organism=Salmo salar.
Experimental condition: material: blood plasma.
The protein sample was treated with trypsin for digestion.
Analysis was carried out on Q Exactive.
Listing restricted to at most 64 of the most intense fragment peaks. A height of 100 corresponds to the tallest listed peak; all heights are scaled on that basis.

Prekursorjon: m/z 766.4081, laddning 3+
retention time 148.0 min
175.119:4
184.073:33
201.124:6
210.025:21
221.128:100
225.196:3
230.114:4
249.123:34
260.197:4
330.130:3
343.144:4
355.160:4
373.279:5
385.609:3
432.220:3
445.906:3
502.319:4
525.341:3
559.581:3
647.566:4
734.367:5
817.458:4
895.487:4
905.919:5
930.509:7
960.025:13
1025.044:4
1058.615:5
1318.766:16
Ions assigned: 260.197 (y2); 373.279 (y3); 502.319 (y4); 930.509 (y8); 1058.615 (y9); 1318.766 (y11); 895.487 (y16(2+)); 1025.044 (y19(2+)); 249.123 (b2); 221.128 (a2); 201.124 (int(TV)); 230.114 (int(GAT)); 330.130 (int(AEE))
Putative peptide: TFMGATVDGVFLKDLAEELLK
Posterior probability: 90%
Precursor mass error: -0.0 ppm
Neutral mass: 2296.202 Da